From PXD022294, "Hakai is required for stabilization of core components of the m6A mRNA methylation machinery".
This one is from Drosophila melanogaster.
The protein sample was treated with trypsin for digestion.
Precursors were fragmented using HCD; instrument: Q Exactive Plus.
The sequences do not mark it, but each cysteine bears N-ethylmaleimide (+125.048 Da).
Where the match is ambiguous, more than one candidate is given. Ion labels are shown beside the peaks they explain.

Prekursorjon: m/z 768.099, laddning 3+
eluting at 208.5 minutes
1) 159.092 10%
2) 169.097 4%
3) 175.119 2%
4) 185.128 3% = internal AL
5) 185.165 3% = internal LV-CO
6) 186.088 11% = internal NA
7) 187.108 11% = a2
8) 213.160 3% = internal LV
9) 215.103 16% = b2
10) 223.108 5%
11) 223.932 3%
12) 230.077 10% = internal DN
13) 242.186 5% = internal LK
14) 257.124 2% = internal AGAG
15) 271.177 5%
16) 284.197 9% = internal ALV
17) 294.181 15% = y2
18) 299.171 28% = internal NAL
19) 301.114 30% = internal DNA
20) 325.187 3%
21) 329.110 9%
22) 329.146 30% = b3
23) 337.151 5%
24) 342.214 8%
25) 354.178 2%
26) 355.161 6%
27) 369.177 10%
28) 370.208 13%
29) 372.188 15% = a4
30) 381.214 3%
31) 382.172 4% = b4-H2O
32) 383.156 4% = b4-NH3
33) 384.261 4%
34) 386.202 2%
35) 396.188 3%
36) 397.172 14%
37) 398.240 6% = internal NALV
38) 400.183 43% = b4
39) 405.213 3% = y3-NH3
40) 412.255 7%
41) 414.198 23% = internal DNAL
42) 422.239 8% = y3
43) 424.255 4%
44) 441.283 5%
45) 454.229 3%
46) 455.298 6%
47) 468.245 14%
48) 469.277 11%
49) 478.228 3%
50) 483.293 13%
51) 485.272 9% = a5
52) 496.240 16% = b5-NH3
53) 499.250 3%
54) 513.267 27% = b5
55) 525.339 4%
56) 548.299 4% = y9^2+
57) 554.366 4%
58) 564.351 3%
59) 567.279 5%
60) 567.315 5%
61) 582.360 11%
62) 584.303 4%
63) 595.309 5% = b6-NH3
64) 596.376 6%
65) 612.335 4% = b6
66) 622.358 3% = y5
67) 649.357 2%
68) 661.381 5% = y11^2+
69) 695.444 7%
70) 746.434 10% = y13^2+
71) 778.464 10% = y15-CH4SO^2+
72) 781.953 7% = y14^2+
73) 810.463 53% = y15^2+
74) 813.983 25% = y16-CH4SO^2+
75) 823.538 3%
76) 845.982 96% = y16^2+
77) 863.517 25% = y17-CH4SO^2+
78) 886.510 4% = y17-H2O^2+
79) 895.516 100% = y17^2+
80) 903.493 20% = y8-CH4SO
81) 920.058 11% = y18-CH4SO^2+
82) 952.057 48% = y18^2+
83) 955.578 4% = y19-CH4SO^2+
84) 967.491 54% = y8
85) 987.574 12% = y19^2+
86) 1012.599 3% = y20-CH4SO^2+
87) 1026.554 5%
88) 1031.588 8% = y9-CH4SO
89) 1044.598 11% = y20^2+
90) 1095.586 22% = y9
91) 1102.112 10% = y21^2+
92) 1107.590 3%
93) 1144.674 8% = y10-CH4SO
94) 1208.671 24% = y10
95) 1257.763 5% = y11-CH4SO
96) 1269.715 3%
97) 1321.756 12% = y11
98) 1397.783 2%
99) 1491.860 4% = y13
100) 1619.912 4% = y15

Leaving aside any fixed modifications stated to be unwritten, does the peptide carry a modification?
Yes, specifically oxidation on M17.

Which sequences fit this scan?
VDNALVAGAGLILKPTM[Oxidation]SLQFK
Conf.: secure, 99%
Alternative assignments: none in contention

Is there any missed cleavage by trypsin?
Zero.

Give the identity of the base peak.
That peak, m/z 895.516, is y17^2+: the last 17 residues (VAGAGLILKPTMSLQFK), charge 2+.

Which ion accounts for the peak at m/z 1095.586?
That's y9 at m/z 1095.586, in other words the last 9 residues (KPTMSLQFK), charge 1+.